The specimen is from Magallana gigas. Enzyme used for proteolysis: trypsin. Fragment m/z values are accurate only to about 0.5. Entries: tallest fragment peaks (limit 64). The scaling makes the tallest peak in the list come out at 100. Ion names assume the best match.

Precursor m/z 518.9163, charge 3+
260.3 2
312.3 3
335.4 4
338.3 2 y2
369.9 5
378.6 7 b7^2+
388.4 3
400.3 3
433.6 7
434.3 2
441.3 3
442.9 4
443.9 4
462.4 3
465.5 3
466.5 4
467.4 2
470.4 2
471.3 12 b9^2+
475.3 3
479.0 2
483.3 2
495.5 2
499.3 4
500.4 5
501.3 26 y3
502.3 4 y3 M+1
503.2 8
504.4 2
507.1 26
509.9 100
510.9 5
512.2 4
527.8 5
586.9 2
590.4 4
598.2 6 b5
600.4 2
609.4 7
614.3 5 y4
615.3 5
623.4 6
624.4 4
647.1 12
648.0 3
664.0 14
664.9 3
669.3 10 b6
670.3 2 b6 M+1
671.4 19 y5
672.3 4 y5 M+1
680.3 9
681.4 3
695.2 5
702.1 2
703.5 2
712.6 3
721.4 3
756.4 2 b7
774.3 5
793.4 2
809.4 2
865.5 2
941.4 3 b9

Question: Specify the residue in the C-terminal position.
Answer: Arginine (R).

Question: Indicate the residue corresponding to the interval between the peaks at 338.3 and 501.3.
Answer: The two peaks differ by 163.0; this matches tyrosine (Y), residue mass 163.1.

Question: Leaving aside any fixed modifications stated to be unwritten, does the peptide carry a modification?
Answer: None to report.

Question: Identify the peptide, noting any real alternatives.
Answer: HSELMASQGIYYR [99%]

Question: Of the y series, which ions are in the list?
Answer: y2, y3, y4 and y5.

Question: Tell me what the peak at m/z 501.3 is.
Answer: The signal at m/z 501.3 is annotated y3: the last 3 residues (YYR), charge 1+.

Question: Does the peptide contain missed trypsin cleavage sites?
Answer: None.